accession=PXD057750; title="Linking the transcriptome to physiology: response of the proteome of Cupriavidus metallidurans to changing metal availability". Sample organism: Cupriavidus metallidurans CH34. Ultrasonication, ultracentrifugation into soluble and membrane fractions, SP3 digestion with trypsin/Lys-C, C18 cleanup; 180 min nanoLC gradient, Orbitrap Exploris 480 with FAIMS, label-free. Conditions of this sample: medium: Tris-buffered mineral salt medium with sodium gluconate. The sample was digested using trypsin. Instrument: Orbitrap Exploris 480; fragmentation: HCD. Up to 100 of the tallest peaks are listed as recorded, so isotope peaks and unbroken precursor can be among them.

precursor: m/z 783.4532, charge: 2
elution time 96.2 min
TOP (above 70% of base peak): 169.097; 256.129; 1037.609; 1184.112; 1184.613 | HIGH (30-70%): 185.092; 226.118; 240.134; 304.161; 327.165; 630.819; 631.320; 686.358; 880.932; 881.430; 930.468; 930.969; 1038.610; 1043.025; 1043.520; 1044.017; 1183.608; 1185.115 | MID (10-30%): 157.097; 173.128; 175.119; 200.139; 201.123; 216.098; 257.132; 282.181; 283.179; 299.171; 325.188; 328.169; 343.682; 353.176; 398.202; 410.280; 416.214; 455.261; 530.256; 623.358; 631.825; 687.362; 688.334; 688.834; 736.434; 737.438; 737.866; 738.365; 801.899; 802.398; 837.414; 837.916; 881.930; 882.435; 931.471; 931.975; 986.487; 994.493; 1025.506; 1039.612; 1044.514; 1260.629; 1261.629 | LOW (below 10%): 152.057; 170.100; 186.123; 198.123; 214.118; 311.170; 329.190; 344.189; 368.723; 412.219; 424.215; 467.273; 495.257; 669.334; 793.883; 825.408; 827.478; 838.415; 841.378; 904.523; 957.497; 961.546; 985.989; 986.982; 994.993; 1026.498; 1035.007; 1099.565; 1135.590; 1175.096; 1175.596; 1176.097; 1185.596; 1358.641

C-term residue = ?
Arginine (R).

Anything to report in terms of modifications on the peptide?
None.

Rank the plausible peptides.
TVSQIPIAAIATAPGR, probability 99%

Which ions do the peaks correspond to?
- a2, 173.128
- y1, 175.119
- b2, 201.123
- y3, 329.190
- b4-H2O, 398.202
- b4, 416.214
- y9, 827.478
- y11, 1037.609
- y11 isotope, 1038.610
- y11 2nd isotope, 1039.612